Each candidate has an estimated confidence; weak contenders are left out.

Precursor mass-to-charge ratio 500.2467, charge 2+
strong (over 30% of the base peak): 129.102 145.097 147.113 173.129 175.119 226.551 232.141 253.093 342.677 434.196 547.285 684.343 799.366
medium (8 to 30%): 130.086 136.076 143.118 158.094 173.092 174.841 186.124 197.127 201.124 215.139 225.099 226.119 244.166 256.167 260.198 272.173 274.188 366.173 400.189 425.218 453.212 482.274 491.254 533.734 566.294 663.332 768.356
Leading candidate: TVDHISDGR - 0.99
Modifications: none
Chemical formula: C40H66N14O16
Calculated mass: 998.4781 Da
Precursor neutral mass: 998.479 Da
Order not shown by the fragments: T1-V2, S6-D7
Fragment ions:
  175.119 y1+ +R
  232.141 y2+ +G
  434.196 y4+ +SD
  547.285 y5+ +I
  684.343 y6+ +H
  342.677 y6++
  799.366 y7+ +D
  400.189 y7++
  201.124 b2+ +TV
  453.212 b4+ +DH
  566.294 b5+ +I
  768.356 b7+ +SD
  158.094 y1-NH3+
  173.129 a2+
  425.218 a4+
  225.099 internal DH-CO
  253.093 internal DH

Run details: Sample details: material: tomb wall material. Protease for the digest: trypsin. The measurements used Orbitrap Exploris 480 as the mass spectrometer and HCD for fragmentation.